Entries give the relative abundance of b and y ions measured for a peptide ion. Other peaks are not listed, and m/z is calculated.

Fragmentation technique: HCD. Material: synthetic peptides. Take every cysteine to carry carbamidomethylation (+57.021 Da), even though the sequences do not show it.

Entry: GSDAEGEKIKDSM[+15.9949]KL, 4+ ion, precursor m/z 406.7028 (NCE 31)
{132.102, 13} [y1];
{145.061, 31} [b2];
{260.088, 3} [b3];
{260.197, 20} [y2];
{369.197, 7} [y6 2+];
{388.881, 10} [y10 3+];
{407.232, 13} [y3];
{425.739, 6} [y7 2+];
{431.895, 7} [y11 3+];
{444.209, 3} [b9 2+];
{455.575, 40} [y12 3+];
{489.786, 16} [y8 2+];
{493.917, 31} [y13 3+];
{494.264, 37} [y4];
{498.236, 4} [b14 3+];
{522.927, 2} [y14 3+];
{554.308, 4} [y9 2+];
{582.818, 100} [y10 2+];
{609.291, 17} [y5];
{647.340, 65} [y11 2+];
{682.858, 16} [y12 2+];
{737.386, 13} [y6];
{740.372, 2} [y13 2+];
{850.470, 8} [y7];
{978.565, 2} [y8]

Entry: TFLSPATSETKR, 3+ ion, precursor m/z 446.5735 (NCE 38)
{175.119, 40} [y1];
{249.123, 35} [b2];
{303.214, 5} [y2];
{310.672, 5} [y5 2+];
{361.196, 9} [y6 2+];
{362.207, 2} [b3];
{396.714, 9} [y7 2+];
{404.262, 21} [y3];
{445.241, 51} [y8 2+];
{488.757, 12} [y9 2+];
{533.304, 16} [y4];
{620.336, 58} [y5];
{721.384, 100} [y6];
{792.421, 84} [y7];
{889.474, 37} [y8];
{976.506, 9} [y9]

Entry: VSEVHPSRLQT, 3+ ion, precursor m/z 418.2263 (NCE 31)
{120.066, 3} [y1];
{187.108, 2} [b2];
{316.150, 2} [b3];
{351.201, 3} [y6 2+];
{419.730, 18} [y7 2+];
{469.264, 2} [y8 2+];
{533.786, 1} [y9 2+];
{577.302, 14} [y10 2+];
{604.341, 5} [y5];
{701.394, 100} [y6];
{838.453, 14} [y7];
{937.521, 3} [y8]

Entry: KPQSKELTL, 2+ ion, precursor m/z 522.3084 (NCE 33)
{132.102, 23} [y1];
{226.155, 27} [b2];
{233.150, 100} [y2];
{346.234, 4} [y3];
{349.695, 5} [b6 2+];
{354.214, 18} [b3];
{406.237, 32} [b7 2+];
{441.246, 28} [b4];
{456.761, 51} [b8 2+];
{458.261, 92} [y8 2+];
{569.341, 15} [b5];
{603.371, 6} [y5];
{690.403, 25} [y6];
{698.383, 31} [b6];
{811.467, 65} [b7];
{818.462, 16} [y7];
{912.515, 13} [b8];
{915.515, 74} [y8]

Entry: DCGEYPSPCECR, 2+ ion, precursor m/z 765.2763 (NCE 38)
{175.119, 7} [y1];
{276.065, 31} [b2];
{333.086, 20} [b3];
{335.150, 15} [y2];
{453.184, 2} [y7 2+];
{462.129, 10} [b4];
{464.192, 3} [y3];
{624.223, 3} [y4];
{721.276, 25} [y5];
{808.308, 13} [y6];
{905.360, 100} [y7];
{1068.424, 24} [y8];
{1197.466, 2} [y9];
{1254.488, 8} [y10]

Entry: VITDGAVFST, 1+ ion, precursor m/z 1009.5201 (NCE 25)
{207.098, 2} [y2];
{213.160, 4} [b2];
{314.207, 4} [b3];
{354.166, 6} [y3];
{429.234, 7} [b4];
{453.234, 4} [y4];
{486.256, 5} [b5];
{524.271, 2} [y5];
{557.293, 98} [b6];
{581.293, 4} [y6];
{656.361, 100} [b7];
{696.320, 4} [y7];
{797.368, 13} [y8];
{803.430, 44} [b8];
{890.462, 19} [b9]